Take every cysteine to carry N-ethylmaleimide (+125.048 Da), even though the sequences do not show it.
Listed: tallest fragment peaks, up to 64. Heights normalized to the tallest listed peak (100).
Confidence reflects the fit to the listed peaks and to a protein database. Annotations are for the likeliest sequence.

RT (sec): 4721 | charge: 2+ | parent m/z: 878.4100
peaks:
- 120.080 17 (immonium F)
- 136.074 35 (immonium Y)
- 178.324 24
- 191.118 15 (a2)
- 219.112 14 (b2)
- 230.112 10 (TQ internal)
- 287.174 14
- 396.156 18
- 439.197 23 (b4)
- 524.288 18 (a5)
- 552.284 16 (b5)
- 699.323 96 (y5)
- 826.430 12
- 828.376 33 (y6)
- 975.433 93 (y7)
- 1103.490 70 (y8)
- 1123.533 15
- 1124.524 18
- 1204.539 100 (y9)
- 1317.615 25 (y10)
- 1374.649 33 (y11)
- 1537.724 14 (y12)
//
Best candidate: AFYGLTQFEPCQAR
Est. probability: 0.99
PTMs: only the fixed ones
Elemental formula: C80H114N20O23S
Theoretical neutral mass: 1754.8086 Da
Error: -1.8 ppm
Intensity explained: 86%
Bonds covered: 8 of 13
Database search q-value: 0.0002
Measured neutral mass: 1754.805 Da

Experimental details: Organisms in this study: Yarrowia lipolytica and Rhodotorula toruloides. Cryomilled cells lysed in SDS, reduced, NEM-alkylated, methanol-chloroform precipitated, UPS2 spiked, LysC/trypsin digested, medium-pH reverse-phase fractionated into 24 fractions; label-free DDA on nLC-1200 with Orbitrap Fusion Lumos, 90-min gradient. Proteolysis was carried out with trypsin. Precursors were fragmented using HCD.